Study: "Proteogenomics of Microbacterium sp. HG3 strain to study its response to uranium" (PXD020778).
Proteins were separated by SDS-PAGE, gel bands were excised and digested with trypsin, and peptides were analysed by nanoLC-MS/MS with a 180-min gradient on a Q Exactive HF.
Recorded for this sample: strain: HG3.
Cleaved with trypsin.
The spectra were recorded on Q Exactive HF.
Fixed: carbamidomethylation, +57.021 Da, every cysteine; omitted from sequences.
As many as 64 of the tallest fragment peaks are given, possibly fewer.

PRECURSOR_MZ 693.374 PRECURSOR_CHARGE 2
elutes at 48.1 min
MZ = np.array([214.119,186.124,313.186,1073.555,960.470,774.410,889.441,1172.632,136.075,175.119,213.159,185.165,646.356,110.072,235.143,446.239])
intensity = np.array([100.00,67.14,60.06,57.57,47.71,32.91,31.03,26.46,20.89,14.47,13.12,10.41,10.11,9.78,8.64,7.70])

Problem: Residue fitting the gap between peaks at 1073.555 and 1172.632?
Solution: gap=99.077; residue=valine (V); residue mass=99.068

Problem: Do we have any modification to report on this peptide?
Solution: No, there is none to report.

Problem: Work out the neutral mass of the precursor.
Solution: Result 1384.733 Da; calc: (m/z − 1.00728) × 2.

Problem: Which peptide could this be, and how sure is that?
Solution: NVVLADGATVGVDR
Confidence: very high, 99%

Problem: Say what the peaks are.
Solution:
175.119: y1
446.239: y4
646.356: y6
774.410: y8
889.441: y9
960.470: y10
1073.555: y11
1172.632: y12
214.119: b2
313.186: b3
186.124: a2
185.165: internal VL-CO
213.159: internal VL